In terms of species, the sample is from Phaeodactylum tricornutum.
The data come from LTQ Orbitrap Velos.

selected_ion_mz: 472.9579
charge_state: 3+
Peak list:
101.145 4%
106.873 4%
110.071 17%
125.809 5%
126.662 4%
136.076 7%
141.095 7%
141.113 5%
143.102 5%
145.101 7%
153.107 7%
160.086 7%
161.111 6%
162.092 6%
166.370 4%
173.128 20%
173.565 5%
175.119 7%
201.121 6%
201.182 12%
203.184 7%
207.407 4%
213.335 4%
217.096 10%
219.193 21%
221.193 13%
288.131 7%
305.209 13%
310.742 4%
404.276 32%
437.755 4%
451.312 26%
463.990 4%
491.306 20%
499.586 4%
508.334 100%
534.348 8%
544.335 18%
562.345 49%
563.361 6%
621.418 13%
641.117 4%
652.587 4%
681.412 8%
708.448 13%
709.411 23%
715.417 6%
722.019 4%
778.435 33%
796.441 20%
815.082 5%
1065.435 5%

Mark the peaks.
y_1 = 451.31 | y_2 = 508.33 | y_3 = 621.42 | y_4 = 708.45 | b_1 = 404.28 | b_2 = 491.31 | b_3 = 562.35 | b_4 = 709.41 | b_5 = 796.44 | b_3-H2O = 544.34 | b_5-H2O = 778.44 | a_3 = 534.35 | a_4 = 681.41 | SL-CO internal = 173.13 | SL internal = 201.12 | intact tag = 305.21

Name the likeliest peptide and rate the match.
[iTRAQ8plex]-VSAFSLGK[iTRAQ8plex] 0.99

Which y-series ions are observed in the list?
y1, y2, y3 and y4.

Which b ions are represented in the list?
b1, b2, b3, b4 and b5.

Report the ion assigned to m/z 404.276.
m/z 404.276 corresponds to b_1, i.e. the first residue (V), charge 1+.